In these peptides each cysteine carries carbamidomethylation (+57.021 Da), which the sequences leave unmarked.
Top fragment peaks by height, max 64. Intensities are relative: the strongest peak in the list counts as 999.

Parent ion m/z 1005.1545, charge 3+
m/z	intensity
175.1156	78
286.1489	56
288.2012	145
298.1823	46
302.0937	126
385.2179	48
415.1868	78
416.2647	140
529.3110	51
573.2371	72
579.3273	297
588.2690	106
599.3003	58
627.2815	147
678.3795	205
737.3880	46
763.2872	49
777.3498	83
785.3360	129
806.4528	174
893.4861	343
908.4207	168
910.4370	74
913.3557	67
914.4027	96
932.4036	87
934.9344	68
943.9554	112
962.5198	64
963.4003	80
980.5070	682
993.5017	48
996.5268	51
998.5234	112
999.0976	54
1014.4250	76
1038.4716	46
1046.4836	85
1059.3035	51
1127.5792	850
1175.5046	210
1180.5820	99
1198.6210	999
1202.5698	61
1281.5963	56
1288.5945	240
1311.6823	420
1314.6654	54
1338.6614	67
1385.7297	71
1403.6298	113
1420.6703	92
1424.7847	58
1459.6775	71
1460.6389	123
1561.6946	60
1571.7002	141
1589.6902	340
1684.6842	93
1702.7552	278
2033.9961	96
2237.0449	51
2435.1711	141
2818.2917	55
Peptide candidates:
* HGDFGLGTFNELDGELIAFSSQVYQLR - very high, 99%
Precursor mass error: -6.7 ppm; Explained intensity: 81%; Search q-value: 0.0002; Neutral mass: 3012.442 Da; Stretches of unproven order: H1-L6, G7-T8
Assigned peaks:
y1: 175.12
y2: 288.20
int(DGE): 302.09
int(ELDG): 415.19
y3: 416.26
y4: 579.33
b11^2+: 588.27
a6: 599.30
b6: 627.28
y5: 678.38
b8: 785.34
y6: 806.45
y7: 893.49
b17^2+: 908.42
b9-H2O: 914.40
b9: 932.40
b18-H2O^2+: 934.93
b18^2+: 943.96
y8-H2O: 962.52
y8: 980.51
b10: 1046.48
y9: 1127.58
b11: 1175.50
y10-H2O: 1180.58
y10: 1198.62
b12: 1288.59
y11: 1311.68
b13: 1403.63
y12: 1424.78
b14: 1460.64
a15: 1561.69
b15-H2O: 1571.70
b15: 1589.69
b16: 1702.76
b19: 2034.00
b23: 2435.17

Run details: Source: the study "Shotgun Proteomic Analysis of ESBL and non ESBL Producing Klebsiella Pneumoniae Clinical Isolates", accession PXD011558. This sample is of Klebsiella pneumoniae subsp. pneumoniae KP5-1 origin. Protease: trypsin. The mass spectrometer used for acquisition was TripleTOF 5600.